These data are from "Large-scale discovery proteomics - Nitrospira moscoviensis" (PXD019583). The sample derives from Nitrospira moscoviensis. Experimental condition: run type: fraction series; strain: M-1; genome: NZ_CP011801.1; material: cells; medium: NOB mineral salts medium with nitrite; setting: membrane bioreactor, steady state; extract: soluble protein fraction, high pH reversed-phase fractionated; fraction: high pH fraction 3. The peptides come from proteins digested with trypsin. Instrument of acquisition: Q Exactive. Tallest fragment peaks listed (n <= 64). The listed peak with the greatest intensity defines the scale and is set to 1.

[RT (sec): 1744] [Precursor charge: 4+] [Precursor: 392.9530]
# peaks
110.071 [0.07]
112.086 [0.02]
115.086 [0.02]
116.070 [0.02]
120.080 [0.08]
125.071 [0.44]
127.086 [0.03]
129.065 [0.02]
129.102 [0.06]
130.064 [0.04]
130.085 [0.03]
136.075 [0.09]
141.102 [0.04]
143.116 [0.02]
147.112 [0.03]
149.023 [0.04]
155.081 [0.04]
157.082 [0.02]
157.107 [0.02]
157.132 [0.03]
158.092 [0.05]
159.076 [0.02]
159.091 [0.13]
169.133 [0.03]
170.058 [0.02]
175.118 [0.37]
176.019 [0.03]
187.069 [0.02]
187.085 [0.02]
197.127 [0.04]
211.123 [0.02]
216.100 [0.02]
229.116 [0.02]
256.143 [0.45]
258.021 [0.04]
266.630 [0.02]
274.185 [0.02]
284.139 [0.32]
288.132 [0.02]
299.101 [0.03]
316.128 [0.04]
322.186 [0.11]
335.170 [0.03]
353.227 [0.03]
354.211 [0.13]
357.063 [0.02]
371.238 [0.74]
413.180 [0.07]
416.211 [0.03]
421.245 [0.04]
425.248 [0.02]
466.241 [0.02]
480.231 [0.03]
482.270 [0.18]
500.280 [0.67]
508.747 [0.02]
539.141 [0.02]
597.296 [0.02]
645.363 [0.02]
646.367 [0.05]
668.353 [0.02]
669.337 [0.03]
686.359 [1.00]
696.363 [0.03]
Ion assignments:
175.118 y1
322.186 y2
120.080 Imm-F
110.071 Imm-H
158.092 y1-NH3
696.363 b6
480.231 b9-H2O²⁺
597.296 b5
112.086 Imm-R-NH3
508.747 b10-H2O²⁺
157.107 y1-H2O
Sequences that fit: {"ERPDVVHGSGNVFR": "high, 90%"}
PTMs: none
Chemical formula: C67H105N23O21
Calculated monoisotopic mass: 1567.7855 Da
Precursor mass error: -1.7 ppm
Explained intensity: 13%
Backbone bonds with an ion: 4 of 13
Protein's organism: Nitrospira moscoviensis
Residues whose order the peaks leave open: E1-V5, H7-V12